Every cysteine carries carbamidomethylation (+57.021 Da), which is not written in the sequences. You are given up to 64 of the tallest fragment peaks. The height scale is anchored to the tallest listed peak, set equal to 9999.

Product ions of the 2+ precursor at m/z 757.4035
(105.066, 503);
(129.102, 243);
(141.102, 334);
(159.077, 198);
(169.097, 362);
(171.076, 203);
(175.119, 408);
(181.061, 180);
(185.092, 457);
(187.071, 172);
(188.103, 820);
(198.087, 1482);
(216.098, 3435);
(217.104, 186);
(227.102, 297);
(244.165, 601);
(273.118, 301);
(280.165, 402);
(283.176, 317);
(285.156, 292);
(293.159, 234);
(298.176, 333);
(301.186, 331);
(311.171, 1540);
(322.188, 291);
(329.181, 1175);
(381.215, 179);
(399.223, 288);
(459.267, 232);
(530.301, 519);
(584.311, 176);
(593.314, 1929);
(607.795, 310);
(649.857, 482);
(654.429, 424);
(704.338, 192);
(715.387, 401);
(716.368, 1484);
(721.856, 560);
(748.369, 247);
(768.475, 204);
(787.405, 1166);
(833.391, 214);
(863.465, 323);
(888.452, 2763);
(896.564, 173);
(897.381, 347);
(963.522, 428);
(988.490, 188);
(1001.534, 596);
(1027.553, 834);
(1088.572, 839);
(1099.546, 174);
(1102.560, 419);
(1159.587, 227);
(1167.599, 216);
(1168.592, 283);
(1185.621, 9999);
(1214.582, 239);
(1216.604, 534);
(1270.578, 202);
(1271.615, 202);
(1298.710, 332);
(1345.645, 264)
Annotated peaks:
- 175.119: y1
- 459.267: y4
- 530.301: y5
- 716.368: y7
- 787.405: y8
- 888.452: y9
- 1001.534: y10
- 1088.572: y11
- 1185.621: y12
- 593.314: y12 2+
- 1298.710: y13
- 649.857: y13 2+
- 216.098: b2
- 329.181: b3
- 1167.599: y12-H2O
- 1168.592: y12-NH3
- 584.311: y12-H2O 2+
- 198.087: b2-H2O
- 311.171: b3-H2O
- 188.103: a2
- 301.186: a3
- 159.077: int. GE-CO
- 185.092: int. PS
- 187.071: int. GE
- 280.165: int. LPS-H2O
- 285.156: int. GLN
- 298.176: int. LPS
- 399.223: int. TLPS
Best hit: NTLPSITAGEAGLNR
Chance of being right: 99%
Modified residues: none | Formula: C63H108N20O23 | Calculated monoisotopic mass: 1512.7896 Da | Backbone bonds with an ion: 10 of 14

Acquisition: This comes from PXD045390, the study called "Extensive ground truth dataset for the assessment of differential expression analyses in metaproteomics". The proteins were cleaved with trypsin. The spectra come from Orbitrap Exploris 480, and fragmentation was by HCD.